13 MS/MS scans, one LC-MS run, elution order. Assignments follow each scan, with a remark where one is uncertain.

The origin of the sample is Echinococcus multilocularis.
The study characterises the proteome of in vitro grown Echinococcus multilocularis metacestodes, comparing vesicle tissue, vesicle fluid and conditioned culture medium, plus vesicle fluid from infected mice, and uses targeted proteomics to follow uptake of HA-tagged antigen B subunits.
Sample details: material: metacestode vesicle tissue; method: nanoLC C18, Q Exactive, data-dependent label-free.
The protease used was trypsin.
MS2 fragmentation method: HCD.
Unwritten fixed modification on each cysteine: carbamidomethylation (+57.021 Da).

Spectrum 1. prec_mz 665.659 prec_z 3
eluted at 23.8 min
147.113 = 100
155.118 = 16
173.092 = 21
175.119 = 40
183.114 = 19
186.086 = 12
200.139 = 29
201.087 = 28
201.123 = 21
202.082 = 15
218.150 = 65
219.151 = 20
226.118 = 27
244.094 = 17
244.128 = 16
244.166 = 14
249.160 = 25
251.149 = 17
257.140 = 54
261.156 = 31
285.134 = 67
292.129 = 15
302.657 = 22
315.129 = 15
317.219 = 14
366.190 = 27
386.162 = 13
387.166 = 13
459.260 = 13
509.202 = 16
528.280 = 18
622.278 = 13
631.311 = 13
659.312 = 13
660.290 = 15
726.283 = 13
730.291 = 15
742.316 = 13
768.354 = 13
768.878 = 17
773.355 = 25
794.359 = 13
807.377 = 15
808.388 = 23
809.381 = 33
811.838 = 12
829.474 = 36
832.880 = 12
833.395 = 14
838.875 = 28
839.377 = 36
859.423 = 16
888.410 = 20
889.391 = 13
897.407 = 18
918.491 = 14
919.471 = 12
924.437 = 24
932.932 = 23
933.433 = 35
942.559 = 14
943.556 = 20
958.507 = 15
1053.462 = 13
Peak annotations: 147.113: y1 +K | 218.150: y2 +A | 317.219: y3 +V | 897.407: y16²⁺ | 932.932: y17²⁺ +A | 200.139: b2 +KA | 660.290: b6 | 773.355: b14²⁺ | 838.875: b15²⁺ +M | 888.410: b16²⁺ +V | 201.123: y2-NH3 | 631.311: y6-NH3 | 183.114: b2-NH3 | 659.312: p-NH3³⁺ | 528.280: int(EIRE) | 219.151: y2 M+1 | 839.377: b15²⁺ M+1 | 933.433: y17²⁺ M+1
Hits:
* KAEESDGETEIREAMVAK as its M+2 isotope | secure

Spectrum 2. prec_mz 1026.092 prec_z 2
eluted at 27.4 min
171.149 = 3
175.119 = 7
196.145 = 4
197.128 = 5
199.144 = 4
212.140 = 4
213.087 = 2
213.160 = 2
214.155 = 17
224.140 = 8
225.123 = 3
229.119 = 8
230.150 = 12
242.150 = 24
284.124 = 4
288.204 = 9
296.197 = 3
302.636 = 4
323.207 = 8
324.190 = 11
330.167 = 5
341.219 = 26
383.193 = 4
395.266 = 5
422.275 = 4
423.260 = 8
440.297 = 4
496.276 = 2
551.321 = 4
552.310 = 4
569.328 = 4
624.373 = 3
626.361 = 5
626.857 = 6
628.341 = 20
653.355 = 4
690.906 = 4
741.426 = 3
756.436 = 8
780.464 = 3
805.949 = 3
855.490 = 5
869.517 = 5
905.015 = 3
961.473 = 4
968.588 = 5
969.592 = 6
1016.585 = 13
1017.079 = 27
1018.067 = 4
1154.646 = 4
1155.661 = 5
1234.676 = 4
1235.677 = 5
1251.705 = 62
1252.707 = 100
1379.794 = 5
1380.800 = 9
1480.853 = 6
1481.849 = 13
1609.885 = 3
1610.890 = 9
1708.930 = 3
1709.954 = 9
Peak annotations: 175.119: y1 +R | 288.204: y2 +L | 628.341: y5 +PNE | 756.436: y6 +K | 869.517: y7 +I | 968.588: y8 +V | 1154.646: y10 +GE | 1251.705: y11 +P | 626.361: y11²⁺ | 1379.794: y12 +K | 1480.853: y13 +T | 1609.885: y14 +E | 242.150: b2 +QL | 341.219: b3 +V | 569.328: b5 +VE | 1234.676: y11-NH3 | 224.140: b2-H2O | 225.123: b2-NH3 | 323.207: b3-H2O | 324.190: b3-NH3 | 422.275: b4-H2O | 423.260: b4-NH3 | 551.321: b5-H2O | 552.310: b5-NH3 | 653.355: b6-NH3 | 780.464: b7-H2O | 214.155: a2 | 1016.585: p-NH3²⁺ | 171.149: int(VV-CO) | 199.144: int(VV) | 212.140: int(TK-H2O) | 213.160: int(LV) | 229.119: int(VE) | 230.150: int(TK) | 284.124: int(PGE) | 330.167: int(VET) | 383.193: int(PGEV) | 496.276: int(PGEVI) | 624.373: int(PGEVIK) | 626.857: y11²⁺ M+1 | 969.592: y8 M+1 | 1017.079: p-NH3²⁺ M+1 | 1235.677: y11-NH3 M+1 | 1252.707: y11 M+1 | 1380.800: y12 M+1 | 1481.849: y13 M+1 | 1610.890: y14 M+1
Hits:
* QLVVETKPGEVIKPNELR as its M+2 isotope | secure

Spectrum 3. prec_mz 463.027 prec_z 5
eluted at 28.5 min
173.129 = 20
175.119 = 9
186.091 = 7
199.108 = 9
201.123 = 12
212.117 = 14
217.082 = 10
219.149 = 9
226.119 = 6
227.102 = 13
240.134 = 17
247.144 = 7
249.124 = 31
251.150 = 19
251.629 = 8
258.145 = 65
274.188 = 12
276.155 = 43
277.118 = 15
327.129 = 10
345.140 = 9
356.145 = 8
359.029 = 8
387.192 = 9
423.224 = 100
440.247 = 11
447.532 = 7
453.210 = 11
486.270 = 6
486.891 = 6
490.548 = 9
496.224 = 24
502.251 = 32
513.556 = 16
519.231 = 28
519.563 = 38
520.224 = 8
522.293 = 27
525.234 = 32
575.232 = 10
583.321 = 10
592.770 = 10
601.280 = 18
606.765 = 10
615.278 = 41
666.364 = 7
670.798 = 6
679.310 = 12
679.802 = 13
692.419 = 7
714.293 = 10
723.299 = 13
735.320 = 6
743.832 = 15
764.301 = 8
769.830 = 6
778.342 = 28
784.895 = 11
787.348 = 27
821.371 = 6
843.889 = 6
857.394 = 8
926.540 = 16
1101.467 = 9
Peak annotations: 276.155: y2 +EK | 423.224: y3 +F | 212.117: y3²⁺ | 522.293: y4 +V | 575.232: b5 | 615.278: b10²⁺ | 679.310: b11²⁺ +Q | 453.210: b11³⁺ | 743.832: b12²⁺ +E | 496.224: b12³⁺ | 787.348: b13²⁺ +S | 525.234: b13³⁺ | 843.889: b14²⁺ +L | 258.145: y2-H2O | 226.119: b2-H2O | 227.102: b2-NH3 | 356.145: b3-NH3 | 606.765: b10-NH3²⁺ | 670.798: b11-NH3²⁺ | 735.320: b12-NH3²⁺ | 778.342: b13-H2O²⁺ | 173.129: int(SL-CO) | 201.123: int(SL) | 217.082: int(ES) | 219.149: int(VF-CO) | 247.144: int(VF) | 249.124: int(FE-CO) | 277.118: int(FE) | 327.129: int(QES-H2O) | 345.140: int(QES)
Hits:
* KDESDFDRVHQESLTVFEK as its M+2 isotope | secure

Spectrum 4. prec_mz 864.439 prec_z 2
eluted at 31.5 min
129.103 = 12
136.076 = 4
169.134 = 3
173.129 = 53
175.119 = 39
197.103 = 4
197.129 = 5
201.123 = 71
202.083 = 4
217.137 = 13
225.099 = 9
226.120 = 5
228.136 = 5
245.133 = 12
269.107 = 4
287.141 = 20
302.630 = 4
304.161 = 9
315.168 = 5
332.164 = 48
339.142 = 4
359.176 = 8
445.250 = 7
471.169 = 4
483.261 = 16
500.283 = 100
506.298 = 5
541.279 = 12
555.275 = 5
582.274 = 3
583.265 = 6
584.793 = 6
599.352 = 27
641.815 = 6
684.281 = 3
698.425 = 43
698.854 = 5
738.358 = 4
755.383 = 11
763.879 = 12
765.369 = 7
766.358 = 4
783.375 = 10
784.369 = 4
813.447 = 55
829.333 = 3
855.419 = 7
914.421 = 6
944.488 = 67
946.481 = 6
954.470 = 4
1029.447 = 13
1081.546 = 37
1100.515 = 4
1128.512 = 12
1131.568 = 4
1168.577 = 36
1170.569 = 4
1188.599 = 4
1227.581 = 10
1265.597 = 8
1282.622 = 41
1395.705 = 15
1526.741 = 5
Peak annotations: 175.119: y1 +R | 304.161: y2 +E | 500.283: y4 +PV | 599.352: y5 +V | 698.425: y6 +V | 813.447: y7 +D | 944.488: y8 +M | 1081.546: y9 +H | 541.279: y9²⁺ | 1168.577: y10 +S | 584.793: y10²⁺ | 1282.622: y11 +N | 641.815: y11²⁺ | 1395.705: y12 +L | 1526.741: y13 +M | 763.879: y13²⁺ | 201.123: b2 +SI | 332.164: b3 +M | 445.250: b4 +L | 783.375: b7 +NSH | 914.421: b8 +M | 1029.447: b9 +D | 1128.512: b10 +V | 1227.581: b11 +V | 483.261: y4-NH3 | 1265.597: y11-NH3 | 765.369: b7-H2O | 766.358: b7-NH3 | 173.129: a2 | 755.383: a7 | 855.419: p-NH3²⁺ | 169.134: int(VP-CO) | 197.103: int(SH-CO) | 197.129: int(VP) | 202.083: int(NS) | 217.137: int(IM-CO) | 225.099: int(SH) | 228.136: int(LN) | 245.133: int(IM) | 269.107: int(HM) | 315.168: int(LNS) | 339.142: int(NSH) | 359.176: int(MLN) | 471.169: int(SHMD)
Hits:
* SIMLNSHMDVVPVER as its M+1 isotope | secure

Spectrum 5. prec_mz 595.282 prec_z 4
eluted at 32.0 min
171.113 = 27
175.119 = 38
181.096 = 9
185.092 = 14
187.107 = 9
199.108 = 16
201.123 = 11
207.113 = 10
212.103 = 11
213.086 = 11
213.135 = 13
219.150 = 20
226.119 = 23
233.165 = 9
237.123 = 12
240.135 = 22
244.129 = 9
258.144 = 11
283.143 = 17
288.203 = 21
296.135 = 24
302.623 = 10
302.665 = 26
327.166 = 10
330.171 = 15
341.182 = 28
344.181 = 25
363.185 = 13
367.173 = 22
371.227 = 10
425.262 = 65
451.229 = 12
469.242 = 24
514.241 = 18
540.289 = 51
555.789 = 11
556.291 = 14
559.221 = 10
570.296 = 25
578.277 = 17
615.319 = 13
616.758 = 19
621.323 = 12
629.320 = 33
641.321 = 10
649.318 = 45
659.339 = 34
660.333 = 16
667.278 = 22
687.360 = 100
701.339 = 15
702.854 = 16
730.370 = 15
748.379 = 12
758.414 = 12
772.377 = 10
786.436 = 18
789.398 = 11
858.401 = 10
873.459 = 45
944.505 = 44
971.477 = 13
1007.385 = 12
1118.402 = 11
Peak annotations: 175.119: y1 +R | 288.203: y2 +I | 425.262: y3 +H | 213.135: y3²⁺ | 540.289: y4 +D | 687.360: y5 +F | 344.181: y5²⁺ | 873.459: y7 +SV | 944.505: y8 +A | 199.108: b2 +TP | 327.166: b3 +Q | 667.278: b12²⁺ | 181.096: b2-H2O | 171.113: a2 | 240.135: int(VAS-H2O) | 258.144: int(VAS)
Hits:
* TPQTYCAAHTSDVASVFDHIR as its M+2 isotope | secure

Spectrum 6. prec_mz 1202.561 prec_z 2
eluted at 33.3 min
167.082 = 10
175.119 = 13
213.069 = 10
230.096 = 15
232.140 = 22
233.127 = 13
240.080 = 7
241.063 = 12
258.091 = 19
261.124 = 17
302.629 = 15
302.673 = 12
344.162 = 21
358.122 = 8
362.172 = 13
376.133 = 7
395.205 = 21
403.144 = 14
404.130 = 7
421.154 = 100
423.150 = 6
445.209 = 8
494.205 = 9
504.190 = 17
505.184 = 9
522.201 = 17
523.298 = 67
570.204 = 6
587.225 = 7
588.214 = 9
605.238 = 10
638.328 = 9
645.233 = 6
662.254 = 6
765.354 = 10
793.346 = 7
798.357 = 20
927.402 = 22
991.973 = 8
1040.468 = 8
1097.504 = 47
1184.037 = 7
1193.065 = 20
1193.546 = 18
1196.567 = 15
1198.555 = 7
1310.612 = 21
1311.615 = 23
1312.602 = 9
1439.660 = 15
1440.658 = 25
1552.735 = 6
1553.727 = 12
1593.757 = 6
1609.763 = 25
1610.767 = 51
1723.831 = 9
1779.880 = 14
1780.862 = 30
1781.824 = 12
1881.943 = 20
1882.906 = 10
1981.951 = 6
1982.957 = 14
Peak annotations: 175.119: y1 +R | 232.140: y2 +G | 395.205: y3 +Y | 523.298: y4 +K | 638.328: y5 +D | 798.357: y6 +C | 927.402: y7 +E | 1040.468: y8 +I | 1097.504: y9 +G | 1196.567: y10 +V | 1310.612: y11 +N | 1439.660: y12 +E | 1552.735: y13 +L | 1609.763: y14 +G | 1779.880: y16 +GL | 1981.951: y18 +TT | 258.091: b2 +CP | 421.154: b3 +Y | 522.201: b4 +T | 793.346: b7 +TGL | 240.080: b2-H2O | 403.144: b3-H2O | 504.190: b4-H2O | 605.238: b5-H2O | 662.254: b6-H2O | 230.096: a2 | 494.205: a4 | 1193.065: p-NH3²⁺ | 233.127: int(PY-CO) | 261.124: int(PY) | 344.162: int(PYT-H2O) | 362.172: int(PYT) | 1311.615: y11 M+1 | 1440.658: y12 M+1 | 1553.727: y13 M+1 | 1610.767: y14 M+1 | 1982.957: y18 M+1
Hits:
* CPYTTGLGLENVGIECDKYGR as its M+2 isotope | favoured
* CPYTTGLGLEN[Deamidated]VGIECDKYGR as its M+1 isotope | outside chance
Deamidation and a 13C precursor both add about 1 Da.

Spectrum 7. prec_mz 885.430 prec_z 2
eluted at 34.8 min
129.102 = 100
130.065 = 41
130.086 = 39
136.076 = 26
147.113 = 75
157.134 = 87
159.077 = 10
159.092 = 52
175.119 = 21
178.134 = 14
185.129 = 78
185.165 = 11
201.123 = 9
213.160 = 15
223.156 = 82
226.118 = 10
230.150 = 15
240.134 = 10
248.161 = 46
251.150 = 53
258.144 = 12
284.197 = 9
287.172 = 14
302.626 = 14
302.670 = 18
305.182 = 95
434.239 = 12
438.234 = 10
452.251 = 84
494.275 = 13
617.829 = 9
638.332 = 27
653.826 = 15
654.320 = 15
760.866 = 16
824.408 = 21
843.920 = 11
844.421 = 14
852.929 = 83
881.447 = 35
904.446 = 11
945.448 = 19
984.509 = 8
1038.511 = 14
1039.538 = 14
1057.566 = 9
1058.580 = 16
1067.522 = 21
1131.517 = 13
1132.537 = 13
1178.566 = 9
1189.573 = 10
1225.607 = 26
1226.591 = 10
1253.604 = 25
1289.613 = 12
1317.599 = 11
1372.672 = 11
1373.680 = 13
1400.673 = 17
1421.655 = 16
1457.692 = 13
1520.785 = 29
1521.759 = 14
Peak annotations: 147.113: y1 +K | 248.161: y2 +T | 305.182: y3 +G | 452.251: y4 +F | 638.332: y5 +W | 824.408: y6 +W | 185.129: b2 +AI | 284.197: b3 +V | 945.448: b8 | 1131.517: b9 +W | 1317.599: b10 +W | 129.102: y1-H2O | 130.086: y1-NH3 | 230.150: y2-H2O | 287.172: y3-H2O | 434.239: y4-H2O | 1421.655: y11-CH4SO | 881.447: b8-CH4SO | 1067.522: b9-CH4SO | 1253.604: b10-CH4SO | 1400.673: b11-CH4SO | 1457.692: b12-CH4SO | 157.134: a2 | 1289.613: a10 | 852.929: p-CH4SO²⁺ | 159.077: int(GT) | 185.165: int(IV-CO) | 213.160: int(IV) | 159.092: immonium W
Hits:
* AIVDQM[Oxidation]RDWWFGTK as its M+1 isotope | secure

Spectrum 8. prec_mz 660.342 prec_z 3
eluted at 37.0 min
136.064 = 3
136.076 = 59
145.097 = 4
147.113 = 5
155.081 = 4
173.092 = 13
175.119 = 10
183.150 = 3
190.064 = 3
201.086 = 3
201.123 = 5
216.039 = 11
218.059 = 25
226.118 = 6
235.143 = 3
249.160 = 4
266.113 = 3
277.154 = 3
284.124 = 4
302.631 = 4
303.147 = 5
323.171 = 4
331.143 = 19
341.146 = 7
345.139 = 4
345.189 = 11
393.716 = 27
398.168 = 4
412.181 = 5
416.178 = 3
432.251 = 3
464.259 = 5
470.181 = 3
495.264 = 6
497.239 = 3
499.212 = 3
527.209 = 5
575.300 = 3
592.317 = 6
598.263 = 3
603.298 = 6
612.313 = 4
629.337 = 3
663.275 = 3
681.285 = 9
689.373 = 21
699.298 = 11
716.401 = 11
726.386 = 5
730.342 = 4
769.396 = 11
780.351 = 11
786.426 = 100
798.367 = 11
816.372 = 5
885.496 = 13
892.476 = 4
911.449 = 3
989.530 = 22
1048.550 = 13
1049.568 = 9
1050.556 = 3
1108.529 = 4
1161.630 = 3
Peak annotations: 175.119: y1 +R | 464.259: y4 +FAA | 592.317: y5 +Q | 689.373: y6 +P | 345.189: y6²⁺ | 786.426: y7 +P | 393.716: y7²⁺ | 885.496: y8 +V | 1048.550: y9 +Y | 1161.630: y10 +I | 201.086: b2 +EA | 816.372: b9 | 575.300: y5-NH3 | 769.396: y7-NH3 | 284.124: b3-H2O | 341.146: b4-H2O | 412.181: b5-H2O | 527.209: b6-H2O | 699.298: b8-H2O | 798.367: b9-H2O | 911.449: b10-H2O | 173.092: a2 | 201.123: int(TV) | 226.118: int(PQ) | 249.160: int(IY-CO) | 277.154: int(IY) | 323.171: int(PPQ) | 345.139: int(TGAD) | 612.313: int(PPQFAA) | 136.076: immonium Y
Hits:
* EATGADATVIYVPPQFAAR as its M+2 isotope | secure

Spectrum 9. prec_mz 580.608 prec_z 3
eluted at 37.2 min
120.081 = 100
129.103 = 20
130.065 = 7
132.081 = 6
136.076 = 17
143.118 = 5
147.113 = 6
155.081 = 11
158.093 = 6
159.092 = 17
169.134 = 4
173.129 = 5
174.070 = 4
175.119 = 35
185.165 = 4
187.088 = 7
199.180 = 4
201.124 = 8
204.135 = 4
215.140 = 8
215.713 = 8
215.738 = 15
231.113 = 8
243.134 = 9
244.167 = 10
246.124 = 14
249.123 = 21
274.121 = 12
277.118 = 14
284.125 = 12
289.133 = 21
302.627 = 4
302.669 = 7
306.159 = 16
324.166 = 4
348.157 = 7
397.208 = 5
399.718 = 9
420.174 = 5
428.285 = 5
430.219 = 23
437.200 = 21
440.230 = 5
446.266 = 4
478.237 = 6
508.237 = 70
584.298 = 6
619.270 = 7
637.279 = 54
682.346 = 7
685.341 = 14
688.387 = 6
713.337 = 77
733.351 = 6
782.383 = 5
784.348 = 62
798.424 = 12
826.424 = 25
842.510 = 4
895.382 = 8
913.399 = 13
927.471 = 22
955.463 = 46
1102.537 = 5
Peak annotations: 175.119: y1 +R | 306.159: y2 +M | 437.200: y3 +M | 508.237: y4 +A | 637.279: y5 +E | 784.348: y6 +F | 913.399: y7 +E | 733.351: y12²⁺ | 274.121: b2 +SW | 430.219: b3 +R | 584.298: b5 +PG | 713.337: b6 +E | 826.424: b7 +L | 955.463: b8 +E | 478.237: b8²⁺ | 1102.537: b9 +F | 158.093: y1-NH3 | 289.133: y2-NH3 | 420.174: y3-NH3 | 619.270: y5-H2O | 895.382: y7-H2O | 246.124: a2 | 685.341: a6 | 798.424: a7 | 927.471: a8 | 155.081: int(PG) | 215.140: int(EL-CO) | 243.134: int(EL) | 249.123: int(EF-CO) | 277.118: int(EF) | 284.125: int(PGE) | 348.157: int(FEA) | 397.208: int(PGEL) | 120.081: immonium F | 159.092: immonium W
Hits:
* SWRPGELEFEAMMR as its M+1 isotope | secure

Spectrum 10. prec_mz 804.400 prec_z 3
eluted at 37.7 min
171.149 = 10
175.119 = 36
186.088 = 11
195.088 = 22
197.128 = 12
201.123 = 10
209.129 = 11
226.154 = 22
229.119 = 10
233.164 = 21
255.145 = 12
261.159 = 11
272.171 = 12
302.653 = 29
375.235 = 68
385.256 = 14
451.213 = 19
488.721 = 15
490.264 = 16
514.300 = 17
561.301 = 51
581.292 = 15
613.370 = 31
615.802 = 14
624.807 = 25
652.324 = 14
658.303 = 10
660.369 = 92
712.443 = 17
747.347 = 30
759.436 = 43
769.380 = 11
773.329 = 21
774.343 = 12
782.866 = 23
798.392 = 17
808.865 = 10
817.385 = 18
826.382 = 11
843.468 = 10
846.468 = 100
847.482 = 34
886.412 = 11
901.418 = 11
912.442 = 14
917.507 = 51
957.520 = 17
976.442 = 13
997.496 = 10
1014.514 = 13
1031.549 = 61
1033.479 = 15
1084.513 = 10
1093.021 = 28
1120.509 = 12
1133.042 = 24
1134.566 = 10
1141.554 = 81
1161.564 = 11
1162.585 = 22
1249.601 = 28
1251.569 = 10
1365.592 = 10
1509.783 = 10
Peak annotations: 175.119: y1 +R | 375.235: y3 +LS | 490.264: y4 +D | 561.301: y5 +A | 660.369: y6 +V | 759.436: y7 +V | 846.468: y8 +S | 917.507: y9 +A | 1031.549: y10 +N | 1162.585: y11 +M | 1509.783: y14 +LFS | 1093.021: y20²⁺ | 1141.554: y21²⁺ +P | 226.154: b2 +KP | 901.418: b8 | 451.213: b8²⁺ | 1014.514: b9 +L | 1161.564: b10 +F | 581.292: b10²⁺ | 624.807: b11²⁺ +S | 747.347: b13²⁺ +MN | 782.866: b14²⁺ +A | 826.382: b15²⁺ +S | 1084.513: y20-NH3²⁺ | 1133.042: y21-NH3²⁺ | 209.129: b2-NH3 | 615.802: b11-H2O²⁺ | 774.343: b14-NH3²⁺ | 817.385: b15-H2O²⁺ | 798.392: p-NH3³⁺ | 186.088: int(NA) | 201.123: int(LS) | 229.119: int(DL) | 233.164: int(LF-CO) | 261.159: int(LF) | 658.303: int(PGMTRD)
Hits:
* KPGMTRDDLFSMNASVVADLSR as its M+1 isotope | secure

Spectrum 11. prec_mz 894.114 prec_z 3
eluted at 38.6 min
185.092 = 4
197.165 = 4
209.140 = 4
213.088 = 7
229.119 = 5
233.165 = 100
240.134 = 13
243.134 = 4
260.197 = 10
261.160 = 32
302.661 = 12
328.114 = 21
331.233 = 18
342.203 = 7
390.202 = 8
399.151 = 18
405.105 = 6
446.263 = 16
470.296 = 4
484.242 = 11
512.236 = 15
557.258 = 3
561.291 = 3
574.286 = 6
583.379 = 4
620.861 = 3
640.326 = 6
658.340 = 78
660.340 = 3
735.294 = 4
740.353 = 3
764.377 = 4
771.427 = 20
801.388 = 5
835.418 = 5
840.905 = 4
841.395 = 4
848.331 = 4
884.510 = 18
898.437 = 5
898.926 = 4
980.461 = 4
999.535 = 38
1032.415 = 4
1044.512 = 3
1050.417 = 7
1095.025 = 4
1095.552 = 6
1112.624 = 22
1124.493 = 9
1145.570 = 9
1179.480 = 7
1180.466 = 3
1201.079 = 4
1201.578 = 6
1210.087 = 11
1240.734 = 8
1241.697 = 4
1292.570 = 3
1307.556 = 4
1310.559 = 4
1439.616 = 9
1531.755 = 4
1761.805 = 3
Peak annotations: 260.197: y2 +LK | 331.233: y3 +A | 446.263: y4 +D | 561.291: y5 +D | 658.340: y6 +P | 771.427: y7 +L | 884.510: y8 +L | 999.535: y9 +D | 1112.624: y10 +I | 620.861: y11²⁺ +K | 980.461: y16²⁺ | 1044.512: y17²⁺ +K | 1145.570: y19²⁺ +TT | 1210.087: y20²⁺ +E | 261.160: b2 +FI | 390.202: b3 +E | 835.418: b7 | 1124.493: b9 +CE | 1310.559: b10 +W | 1439.616: b11 +E | 840.905: b13²⁺ +KI | 640.326: y6-H2O | 1201.079: y20-H2O²⁺ | 574.286: b5-H2O | 1292.570: b10-H2O | 1201.578: b20-H2O²⁺ | 233.165: a2 | 185.092: int(PD-CO) | 213.088: int(PD) | 229.119: int(ID) | 243.134: int(IE) | 328.114: int(PDD) | 342.203: int(IDL) | 399.151: int(PDDA) | 405.105: int(DCE) | 470.296: int(KIDL) | 512.236: int(PDDAL)
Hits:
* FIETTKDCEWEKIDLLPDDALK as its M+1 isotope | secure

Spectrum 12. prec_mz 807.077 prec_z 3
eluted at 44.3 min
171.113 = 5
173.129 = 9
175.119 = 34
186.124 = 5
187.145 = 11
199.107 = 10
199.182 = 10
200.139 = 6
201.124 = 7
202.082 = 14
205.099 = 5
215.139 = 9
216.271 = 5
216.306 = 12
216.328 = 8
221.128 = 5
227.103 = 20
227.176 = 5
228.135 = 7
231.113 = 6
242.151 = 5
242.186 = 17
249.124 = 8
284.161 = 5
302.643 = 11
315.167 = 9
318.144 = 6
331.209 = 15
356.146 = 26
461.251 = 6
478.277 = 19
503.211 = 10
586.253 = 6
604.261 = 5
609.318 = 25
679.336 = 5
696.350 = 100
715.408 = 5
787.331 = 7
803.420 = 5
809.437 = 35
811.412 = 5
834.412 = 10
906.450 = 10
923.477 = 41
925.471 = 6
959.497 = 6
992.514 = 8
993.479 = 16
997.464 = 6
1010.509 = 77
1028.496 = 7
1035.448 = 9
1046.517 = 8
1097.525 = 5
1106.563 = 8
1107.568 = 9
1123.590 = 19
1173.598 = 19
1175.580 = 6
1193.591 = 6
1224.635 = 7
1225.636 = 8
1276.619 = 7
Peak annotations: 175.119: y1 +R | 331.209: y3 +GV | 478.277: y4 +F | 609.318: y5 +M | 696.350: y6 +S | 809.437: y7 +L | 923.477: y8 +N | 1010.509: y9 +S | 1123.590: y10 +L | 1224.635: y11 +T | 242.186: b2 +LK | 1046.517: b10 | 1193.591: b11 +F | 461.251: y4-NH3 | 906.450: y8-NH3 | 993.479: y9-NH3 | 1106.563: y10-NH3 | 1028.496: b10-H2O | 1175.580: b11-H2O | 1276.619: b12-H2O | 173.129: int(LS-CO) | 187.145: int(TL-CO) | 199.107: int(PE-CO) | 200.139: int(NL-CO) | 201.124: int(LS) | 202.082: int(SN) | 205.099: int(FG) | 215.139: int(TL) | 221.128: int(FT-CO) | 227.103: int(PE) | 228.135: int(NL) | 231.113: int(FT-H2O) | 249.124: int(FT) | 315.167: int(LSN) | 356.146: int(PEE) | 503.211: int(PEEF) | 604.261: int(PEEFT) | 1107.568: y10-NH3 M+1 | 1225.636: y11 M+1
Hits:
* LKPEEFTGGSFTLSNLSMFGVR as its M+2 isotope | secure

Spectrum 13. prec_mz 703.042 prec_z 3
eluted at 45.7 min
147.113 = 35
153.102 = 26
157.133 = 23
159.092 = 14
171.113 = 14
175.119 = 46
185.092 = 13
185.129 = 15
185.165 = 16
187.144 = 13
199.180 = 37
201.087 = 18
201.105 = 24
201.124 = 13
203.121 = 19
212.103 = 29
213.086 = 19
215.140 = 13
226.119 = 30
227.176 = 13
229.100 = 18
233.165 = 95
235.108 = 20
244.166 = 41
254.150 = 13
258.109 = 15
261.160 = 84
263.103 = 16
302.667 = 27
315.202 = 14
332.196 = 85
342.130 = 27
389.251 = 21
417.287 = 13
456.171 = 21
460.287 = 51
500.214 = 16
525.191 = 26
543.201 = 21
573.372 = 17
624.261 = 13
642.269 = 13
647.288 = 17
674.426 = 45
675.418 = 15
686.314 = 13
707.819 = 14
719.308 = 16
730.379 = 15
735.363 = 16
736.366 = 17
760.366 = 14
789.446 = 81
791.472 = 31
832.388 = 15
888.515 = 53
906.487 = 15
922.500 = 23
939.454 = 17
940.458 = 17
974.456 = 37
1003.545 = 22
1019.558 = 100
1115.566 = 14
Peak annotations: 175.119: y1 +R | 389.251: y3 +LT | 460.287: y4 +A | 573.372: y5 +I | 674.426: y6 +T | 789.446: y7 +D | 888.515: y8 +V | 1019.558: y9 +M | 261.160: b2 +FI | 332.196: b3 +A | 233.165: a2 | 342.130: int(PDE) | 456.171: int(PDEN) | 543.201: int(PDENS) | 642.269: int(PDENSV)
Hits:
* FIAIPDENSVMVDTIALTR as its M+2 isotope | secure